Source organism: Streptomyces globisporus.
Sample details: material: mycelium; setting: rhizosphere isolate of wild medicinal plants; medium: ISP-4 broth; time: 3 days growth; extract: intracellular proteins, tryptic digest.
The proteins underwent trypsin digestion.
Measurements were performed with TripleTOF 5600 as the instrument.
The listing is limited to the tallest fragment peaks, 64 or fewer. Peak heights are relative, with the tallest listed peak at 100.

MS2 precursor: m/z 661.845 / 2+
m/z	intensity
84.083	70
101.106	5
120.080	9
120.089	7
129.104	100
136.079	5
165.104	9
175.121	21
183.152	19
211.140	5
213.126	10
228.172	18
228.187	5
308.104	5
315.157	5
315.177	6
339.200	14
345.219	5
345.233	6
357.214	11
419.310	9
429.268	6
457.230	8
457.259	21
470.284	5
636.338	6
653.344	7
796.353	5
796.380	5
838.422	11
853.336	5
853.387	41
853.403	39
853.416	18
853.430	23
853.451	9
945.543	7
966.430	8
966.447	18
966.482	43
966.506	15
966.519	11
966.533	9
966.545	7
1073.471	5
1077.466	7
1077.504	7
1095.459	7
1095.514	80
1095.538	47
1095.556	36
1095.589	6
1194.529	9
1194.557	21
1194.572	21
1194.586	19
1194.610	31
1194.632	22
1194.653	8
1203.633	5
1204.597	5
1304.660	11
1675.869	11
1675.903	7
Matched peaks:
- 175.121: y1 +R
- 345.219: y3 +GI
- 636.338: y5 +YQ
- 796.380: y6 +C[Carbamidomethyl]
- 853.403: y7 +G
- 966.482: y8 +I
- 1095.514: y9 +E
- 1194.586: y10 +V
- 228.172: b2 +KV
- 357.214: b3 +E
- 1077.504: y9-H2O
- 211.140: b2-NH3
- 339.200: b3-H2O
- 101.106: a1
- 653.344: prec-NH3²⁺
Leading candidate: KVEIGC[Carbamidomethyl]YQGIR 99%
Modifications: carbamidomethylation on C6
Calculated monoisotopic mass: 1321.6813 Da
Protein: Small ribosomal subunit protein uS13 (rpsM, A0ABM9GRA0)
Protein positions: 81-91
Species: Streptomyces globisporus
Measured neutral mass: 1321.675 Da